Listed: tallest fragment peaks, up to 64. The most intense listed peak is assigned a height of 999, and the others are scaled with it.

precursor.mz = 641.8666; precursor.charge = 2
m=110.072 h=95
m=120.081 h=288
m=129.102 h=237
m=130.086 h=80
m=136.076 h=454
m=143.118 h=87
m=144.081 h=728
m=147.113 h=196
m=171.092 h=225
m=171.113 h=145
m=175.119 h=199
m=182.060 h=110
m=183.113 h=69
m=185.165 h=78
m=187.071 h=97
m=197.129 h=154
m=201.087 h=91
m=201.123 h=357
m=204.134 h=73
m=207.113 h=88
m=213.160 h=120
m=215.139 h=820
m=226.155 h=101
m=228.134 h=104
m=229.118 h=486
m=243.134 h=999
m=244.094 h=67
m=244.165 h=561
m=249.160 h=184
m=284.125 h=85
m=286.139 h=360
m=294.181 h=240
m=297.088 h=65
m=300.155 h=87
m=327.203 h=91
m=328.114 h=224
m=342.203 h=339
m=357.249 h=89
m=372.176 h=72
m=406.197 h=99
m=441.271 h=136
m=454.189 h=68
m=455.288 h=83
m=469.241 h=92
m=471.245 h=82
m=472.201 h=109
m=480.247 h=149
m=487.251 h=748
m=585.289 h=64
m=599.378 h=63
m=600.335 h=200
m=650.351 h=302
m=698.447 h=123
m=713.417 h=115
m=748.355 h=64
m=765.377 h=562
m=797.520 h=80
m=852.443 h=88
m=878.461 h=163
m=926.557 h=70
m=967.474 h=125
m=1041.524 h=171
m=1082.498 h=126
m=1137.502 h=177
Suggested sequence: LGDAEVVLEIPK (probable)
Modified residues: none; Molecular formula: C58H99N13O19; Calculated monoisotopic mass: 1281.7180 Da; Precursor mass error: +0.5 ppm; Explained intensity: 17%; Bonds covered: 9 of 11
Ions assigned:
m=110.072 h=95 = n/a
m=120.081 h=288 = n/a
m=129.102 h=237 = y1-H2O
m=130.086 h=80 = y1-NH3
m=136.076 h=454 = n/a
m=143.118 h=87 = a2
m=144.081 h=728 = n/a
m=147.113 h=196 = y1
m=171.092 h=225 = n/a
m=171.113 h=145 = b2
m=175.119 h=199 = n/a
m=182.060 h=110 = n/a
m=183.113 h=69 = n/a
m=185.165 h=78 = n/a
m=187.071 h=97 = n/a
m=197.129 h=154 = n/a
m=201.087 h=91 = n/a
m=201.123 h=357 = n/a
m=204.134 h=73 = n/a
m=207.113 h=88 = n/a
m=213.160 h=120 = n/a
m=215.139 h=820 = n/a
m=226.155 h=101 = y2-H2O
m=228.134 h=104 = n/a
m=229.118 h=486 = n/a
m=243.134 h=999 = n/a
m=244.094 h=67 = n/a
m=244.165 h=561 = y2
m=249.160 h=184 = n/a
m=284.125 h=85 = n/a
m=286.139 h=360 = b3
m=294.181 h=240 = n/a
m=297.088 h=65 = n/a
m=300.155 h=87 = n/a
m=327.203 h=91 = n/a
m=328.114 h=224 = n/a
m=342.203 h=339 = n/a
m=357.249 h=89 = y3
m=372.176 h=72 = n/a
m=406.197 h=99 = n/a
m=441.271 h=136 = n/a
m=454.189 h=68 = n/a
m=455.288 h=83 = n/a
m=469.241 h=92 = n/a
m=471.245 h=82 = n/a
m=472.201 h=109 = n/a
m=480.247 h=149 = n/a
m=487.251 h=748 = n/a
m=585.289 h=64 = b6
m=599.378 h=63 = y5
m=600.335 h=200 = n/a
m=650.351 h=302 = n/a
m=698.447 h=123 = y6
m=713.417 h=115 = n/a
m=748.355 h=64 = n/a
m=765.377 h=562 = n/a
m=797.520 h=80 = y7
m=852.443 h=88 = n/a
m=878.461 h=163 = n/a
m=926.557 h=70 = y8
m=967.474 h=125 = n/a
m=1041.524 h=171 = n/a
m=1082.498 h=126 = n/a
m=1137.502 h=177 = n/a

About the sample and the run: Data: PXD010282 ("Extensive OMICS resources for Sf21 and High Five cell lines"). Organisms in this study: Spodoptera frugiperda and Trichoplusia ni. Conditions of this sample: strain: Sf21; material: cells; extract: tryptic peptides, high pH reversed-phase prefractionated; method: MaxQuant Andromeda peak list, HCD FTMS. Cleavage enzyme: trypsin. Where isotope peaks gave a fragment's charge, it was converted to its singly charged m/z.